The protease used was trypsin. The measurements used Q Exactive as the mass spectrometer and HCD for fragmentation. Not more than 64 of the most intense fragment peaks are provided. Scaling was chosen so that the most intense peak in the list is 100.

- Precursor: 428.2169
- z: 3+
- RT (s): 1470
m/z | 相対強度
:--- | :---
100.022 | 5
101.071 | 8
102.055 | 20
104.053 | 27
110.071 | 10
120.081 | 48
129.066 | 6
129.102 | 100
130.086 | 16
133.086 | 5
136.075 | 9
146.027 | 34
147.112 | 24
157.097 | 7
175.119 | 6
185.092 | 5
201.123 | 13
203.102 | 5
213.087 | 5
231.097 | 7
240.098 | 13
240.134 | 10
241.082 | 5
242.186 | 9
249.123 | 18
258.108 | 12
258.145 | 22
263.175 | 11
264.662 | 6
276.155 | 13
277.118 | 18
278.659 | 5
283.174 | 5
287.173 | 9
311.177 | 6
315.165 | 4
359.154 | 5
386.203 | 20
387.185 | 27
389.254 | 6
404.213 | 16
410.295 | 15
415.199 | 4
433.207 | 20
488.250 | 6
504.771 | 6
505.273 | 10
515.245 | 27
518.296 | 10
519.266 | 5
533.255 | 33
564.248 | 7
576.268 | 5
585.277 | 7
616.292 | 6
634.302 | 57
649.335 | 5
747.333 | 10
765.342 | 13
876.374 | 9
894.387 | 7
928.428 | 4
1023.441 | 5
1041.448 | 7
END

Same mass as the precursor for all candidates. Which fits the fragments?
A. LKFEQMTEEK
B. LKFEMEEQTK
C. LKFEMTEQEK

C, that is, LKFEMTEQEK. The b and y ions that match come to 10 for A, 10 for B and 13 for C.

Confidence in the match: very strong, 99%
What each peak is: y1-H2O = 129.102 | y5 = 634.302 | imm(F) = 120.081 | y4 = 533.255 | y4-H2O = 515.245 | imm(M) = 104.053 | y3-NH3 = 387.185 | y1 = 147.112 | y2-H2O = 258.145 | imm(E) = 102.055 | y3-H2O = 386.203 | int. FE-CO = 249.123 | int. FE = 277.118 | y3 = 404.213 | y1-NH3 = 130.086 | y2 = 276.155 | int. EQ-H2O = 240.098 | y6 = 765.342 | int. EQ = 258.108 | b4 = 518.296 | y6-H2O = 747.333 | y7-H2O = 876.374 | b2 = 242.186 | imm(Q) = 101.071 | y9++ = 585.277 | int. TE = 231.097 | y8 = 1041.448 | y7 = 894.387 | y5-H2O = 616.292 | b3 = 389.254 | int. TE-CO = 203.102 | y9-H2O++ = 576.268 | int. TE-H2O = 213.087 | b5 = 649.335 | int. TEQ = 359.154 | y8-H2O = 1023.441